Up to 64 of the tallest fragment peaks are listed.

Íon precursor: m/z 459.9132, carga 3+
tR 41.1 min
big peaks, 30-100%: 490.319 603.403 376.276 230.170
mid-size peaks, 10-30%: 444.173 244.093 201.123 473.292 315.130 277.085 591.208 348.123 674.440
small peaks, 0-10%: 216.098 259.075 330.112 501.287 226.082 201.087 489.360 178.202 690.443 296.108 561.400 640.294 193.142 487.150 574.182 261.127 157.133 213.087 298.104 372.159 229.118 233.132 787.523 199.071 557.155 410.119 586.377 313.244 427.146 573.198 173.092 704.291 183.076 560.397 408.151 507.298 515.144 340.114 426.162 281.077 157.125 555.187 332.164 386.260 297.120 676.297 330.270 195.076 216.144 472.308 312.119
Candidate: NEAEM(+15.99)LAINK(+229.16)
Confidence: 0.99
Intensity explained: 79%
Bond coverage: 8 of 9
Peaks accounted for: 173.09 is EA-CO internal; 183.08 is EA-H2O internal; 201.09 is EA internal; 216.10 is a(2); 226.08 is b(2)-H2O; 230.17 is intact tag; 233.13 is M(+15.99)L-CO internal; 244.09 is b(2); 259.08 is EM(+15.99)-H2O internal; 261.13 is M(+15.99)L internal; 277.09 is EM(+15.99) internal; 297.12 is b(3)-H2O; 298.10 is b(3)-NH3; 315.13 is b(3); 330.11 is AEM(+15.99)-H2O internal; 332.16 is M(+15.99)LA internal; 348.12 is AEM(+15.99) internal; 376.28 is y(1); 426.16 is b(4)-H2O; 427.15 is b(4)-NH3; 444.17 is b(4); 472.31 is y(2)-H2O; 473.29 is y(2)-NH3; 490.32 is y(2); 573.20 is b(5)-H2O; 574.18 is b(5)-NH3; 586.38 is y(3)-NH3; 591.21 is b(5); 603.40 is y(3); 640.29 is b(6)-CH4SO; 674.44 is y(4); 676.30 is a(6); 704.29 is b(6); 787.52 is y(5)

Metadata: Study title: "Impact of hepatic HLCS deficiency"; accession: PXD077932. Material from Mus musculus was analysed. The sample: run type: fraction series; material: liver; genotype: Hlcs floxed; time: 24 h fasted; tmt mix: eGFP-injected control and iCre-injected Hlcs liver knockout; fraction: 9. Digested with trypsin. Data were collected with HCD fragmentation on Orbitrap Fusion Lumos.